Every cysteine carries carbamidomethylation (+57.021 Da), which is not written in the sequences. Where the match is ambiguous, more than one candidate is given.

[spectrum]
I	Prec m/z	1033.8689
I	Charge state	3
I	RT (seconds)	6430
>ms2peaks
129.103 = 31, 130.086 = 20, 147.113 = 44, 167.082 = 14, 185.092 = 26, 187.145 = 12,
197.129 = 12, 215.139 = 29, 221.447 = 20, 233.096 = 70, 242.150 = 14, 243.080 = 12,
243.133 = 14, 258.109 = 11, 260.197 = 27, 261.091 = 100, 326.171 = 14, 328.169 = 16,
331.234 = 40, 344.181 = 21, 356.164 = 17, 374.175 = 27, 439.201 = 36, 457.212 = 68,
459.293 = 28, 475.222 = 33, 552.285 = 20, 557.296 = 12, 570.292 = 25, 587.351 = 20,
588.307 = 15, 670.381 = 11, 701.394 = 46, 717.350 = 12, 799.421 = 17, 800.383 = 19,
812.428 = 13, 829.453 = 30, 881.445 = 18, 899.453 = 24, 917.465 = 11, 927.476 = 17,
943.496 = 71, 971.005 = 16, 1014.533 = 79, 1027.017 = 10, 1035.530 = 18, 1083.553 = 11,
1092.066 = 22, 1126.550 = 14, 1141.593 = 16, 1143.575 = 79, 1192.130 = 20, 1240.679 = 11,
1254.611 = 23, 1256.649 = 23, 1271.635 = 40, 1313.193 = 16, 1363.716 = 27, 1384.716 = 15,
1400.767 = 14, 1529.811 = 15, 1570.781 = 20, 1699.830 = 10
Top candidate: EMITLETVLEKLEGELQEANQNQQALK
Probability: 0.99
Could also be: none found
Formula: C132H223N35O48S | Cleavages seen: 22 of 26 | Protein: V-type proton ATPase 116 kDa subunit a 4 (ATP6V0A4, Q9HBG4) | Location: 92-118 | Order taken from the database: E1-M2, T7-V8, K11-L12, G14-E15
Marked peaks:
mz,ion
261.091,b2
1014.533,y9
1143.575,y10
943.496,y8
233.096,a2
457.212,b4-H2O
701.394,y6
147.113,y1
331.234,y3
1271.635,y11
475.222,b4
129.103,y1-H2O
829.453,y7
215.139,internal IT
459.293,y4
260.197,y2
374.175,b3
1363.716,y24++
570.292,b5-H2O
899.453,b8-H2O
1256.649,y22++
1254.611,y11-NH3
1092.066,y19++
344.181,internal TLE
1570.781,y14
1192.130,y21++
587.351,y5
130.086,y1-NH3
800.383,b7-H2O
1035.530,y18++
356.164,b3-H2O
971.005,y17++
1313.193,y23++
1529.811,b13
588.307,b5
1384.716,y12
242.150,internal LQ
1400.767,b12
326.171,internal TLE-H2O
243.133,internal LE
1126.550,y10-NH3
812.428,y7-NH3
243.080,b2-H2O
717.350,b6
197.129,internal IT-H2O
187.145,internal IT-CO
917.465,b8
258.109,internal QE
1083.553,y19-NH3++
1699.830,y15
1027.017,y18-NH3++

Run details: Sample source (organism): Homo sapiens. The sample: material: kidney tissue; method: LC-MS/MS, Q Exactive HF. The protease here was trypsin. Fragmentation technique: HCD.